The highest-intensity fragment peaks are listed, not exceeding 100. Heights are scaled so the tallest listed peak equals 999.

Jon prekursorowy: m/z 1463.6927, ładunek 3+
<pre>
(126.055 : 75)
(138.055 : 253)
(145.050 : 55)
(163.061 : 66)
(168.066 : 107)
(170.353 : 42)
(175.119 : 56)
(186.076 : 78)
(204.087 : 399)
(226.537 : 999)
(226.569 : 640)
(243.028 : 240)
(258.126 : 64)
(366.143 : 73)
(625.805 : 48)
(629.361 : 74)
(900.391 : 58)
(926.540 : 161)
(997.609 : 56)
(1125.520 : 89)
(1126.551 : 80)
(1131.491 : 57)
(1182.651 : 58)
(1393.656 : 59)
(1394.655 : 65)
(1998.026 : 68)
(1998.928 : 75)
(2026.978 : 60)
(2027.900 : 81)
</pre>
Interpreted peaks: 175.119 is y1 +R; 926.540 is y9; 1182.651 is y12 +ANA; 1998.026 is y18; 1393.656 is b11; 1998.928 is y35-H2O++; 1131.491 is b19-NH3++; 1394.655 is b11 M+1
Candidate peptides:
- LNFVIDEHYFDPTDEPSMQIPFMYNYANAPGLTAIQAR | low

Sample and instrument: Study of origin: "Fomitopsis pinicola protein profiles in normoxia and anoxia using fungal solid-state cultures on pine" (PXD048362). This sample is of Fomitopsis pinicola origin. The digesting enzyme was trypsin. What were the spectra measured on? Orbitrap Exploris 480.